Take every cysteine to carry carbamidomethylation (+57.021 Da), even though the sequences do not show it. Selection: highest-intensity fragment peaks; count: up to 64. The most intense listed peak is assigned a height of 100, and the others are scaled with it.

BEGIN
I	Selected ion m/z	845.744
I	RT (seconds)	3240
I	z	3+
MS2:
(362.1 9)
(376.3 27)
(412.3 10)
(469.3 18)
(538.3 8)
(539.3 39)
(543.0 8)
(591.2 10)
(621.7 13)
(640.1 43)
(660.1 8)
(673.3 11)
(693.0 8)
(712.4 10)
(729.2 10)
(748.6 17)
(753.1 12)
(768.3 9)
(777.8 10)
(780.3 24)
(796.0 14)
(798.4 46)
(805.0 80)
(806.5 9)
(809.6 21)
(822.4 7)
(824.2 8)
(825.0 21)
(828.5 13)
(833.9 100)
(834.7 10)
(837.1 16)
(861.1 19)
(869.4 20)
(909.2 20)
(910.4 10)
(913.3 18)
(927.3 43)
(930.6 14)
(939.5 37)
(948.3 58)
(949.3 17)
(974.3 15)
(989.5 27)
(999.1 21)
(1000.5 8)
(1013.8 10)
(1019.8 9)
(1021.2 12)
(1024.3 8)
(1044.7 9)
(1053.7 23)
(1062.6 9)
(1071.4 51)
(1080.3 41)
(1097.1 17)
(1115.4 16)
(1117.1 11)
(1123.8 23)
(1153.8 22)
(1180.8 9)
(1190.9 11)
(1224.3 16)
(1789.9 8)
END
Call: AIEKYSESLLCSNLESATYSNR
ID confidence: confident
Molecular formula: C107H171N29O40S; Calculated mass: 2534.1959 Da; Share of listed intensity explained: 47%; Cleavages seen: 9 of 21; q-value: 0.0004; From protein: Mitochondrial import receptor subunit TOM34 (TOMM34, Q15785); Residues: 212-233
Explained peaks: 376.3 y3; 539.3 y4; 621.7 y11 2+; 640.1 y5; 748.6 b13 2+; 780.3 y7-H2O; 796.0 b14-H2O 2+; 798.4 y7; 805.0 b14 2+; 822.4 y21 3+; 869.4 b15 2+; 913.3 b16 2+; 927.3 y8; 939.5 b17-H2O 2+; 948.3 b17 2+; 999.1 b18 2+; 1071.4 b19-H2O 2+; 1080.3 b19 2+

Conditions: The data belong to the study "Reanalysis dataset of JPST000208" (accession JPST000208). Taxonomy: Homo sapiens. SILAC-labelled cell lysates (SW480 light, SW620 heavy) mixed, digested, separated by strong cation exchange fractionation followed by reversed-phase nanoLC-MS/MS with CID on an LTQ Orbitrap Velos. Conditions of this sample: material: cultured cells; health: colorectal cancer; mixed cell lines: SW480 (non-metastatic) and SW620 (metastatic). The protease here was trypsin. Measured on LTQ Orbitrap Velos. The fragment scans are low resolution (about ±0.5 m/z).